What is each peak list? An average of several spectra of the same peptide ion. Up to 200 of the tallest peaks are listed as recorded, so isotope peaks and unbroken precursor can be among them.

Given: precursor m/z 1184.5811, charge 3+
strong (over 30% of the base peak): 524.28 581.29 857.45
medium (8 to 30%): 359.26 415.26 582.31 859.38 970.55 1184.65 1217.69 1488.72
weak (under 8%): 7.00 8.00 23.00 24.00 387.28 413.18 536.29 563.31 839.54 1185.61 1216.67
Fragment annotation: 359.26 y3 | 524.28 b5 | 563.31 b6-H2O | 581.29 b6 | 582.31 b6 isotope | 839.54 y8-H2O | 857.45 y8 | 970.55 y9 | 1216.67 y11
Match: E[Glu->pyro-Glu]ANNLGIPVFAIVDTNSDPDGVDFVIPGNDDAIR, about even

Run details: The sample comes from Escherichia coli. Peptide fragmentation: HCD. Fragments were measured at unit resolution, so match them within 0.5 m/z.